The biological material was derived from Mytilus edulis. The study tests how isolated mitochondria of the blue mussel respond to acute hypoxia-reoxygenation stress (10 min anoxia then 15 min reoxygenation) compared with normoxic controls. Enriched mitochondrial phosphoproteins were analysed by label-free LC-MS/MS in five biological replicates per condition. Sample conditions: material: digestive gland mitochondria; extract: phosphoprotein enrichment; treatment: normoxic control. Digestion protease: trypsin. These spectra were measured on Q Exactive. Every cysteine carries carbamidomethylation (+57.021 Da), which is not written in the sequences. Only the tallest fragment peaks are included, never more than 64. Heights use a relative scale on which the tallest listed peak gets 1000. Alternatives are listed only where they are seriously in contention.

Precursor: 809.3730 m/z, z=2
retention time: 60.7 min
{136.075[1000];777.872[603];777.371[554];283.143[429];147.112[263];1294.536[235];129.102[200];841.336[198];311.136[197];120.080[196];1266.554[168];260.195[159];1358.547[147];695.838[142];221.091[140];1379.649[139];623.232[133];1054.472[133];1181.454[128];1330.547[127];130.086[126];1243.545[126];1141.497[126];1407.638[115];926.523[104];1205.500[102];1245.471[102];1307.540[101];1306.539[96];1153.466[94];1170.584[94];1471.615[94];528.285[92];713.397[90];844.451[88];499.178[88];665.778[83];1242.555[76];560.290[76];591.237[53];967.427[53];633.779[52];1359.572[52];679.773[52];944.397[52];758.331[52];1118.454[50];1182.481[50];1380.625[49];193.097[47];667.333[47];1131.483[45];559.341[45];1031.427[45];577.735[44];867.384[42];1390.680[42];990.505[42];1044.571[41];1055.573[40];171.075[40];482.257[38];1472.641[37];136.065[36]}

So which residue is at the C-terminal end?
Residue: lysine (K).

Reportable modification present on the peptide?
Yes, the peptide bears oxidation on M10.

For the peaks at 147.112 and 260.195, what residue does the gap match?
The separation is 113.083, consistent with leucine or isoleucine (L/I) at residue mass 113.084.

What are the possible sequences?
* YGYDEGRPCM[Oxidation]LIK [99%]

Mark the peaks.
129.102 y1-H2O, 130.086 y1-NH3, 136.075 Imm-Y, 147.112 y1, 193.097 a2, 221.091 b2, 260.195 y2, 499.178 b4, 528.285 y9-CH4SO^2, 560.290 y9^2, 623.232 b10^2, 679.773 b11^2, 713.397 y6-CH4SO, 777.371 parent-CH4SO^2, 777.872 parent-CH4SO^2 M+1, 841.336 b7, 926.523 y8-CH4SO, 990.505 y8, 1170.584 y10-CH4SO, 1181.454 b10-CH4SO, 1245.471 b10, 1294.536 b11-CH4SO, 1330.547 a11, 1358.547 b11, 1379.649 y11-H2O, 1380.625 y11-NH3, 1471.615 b12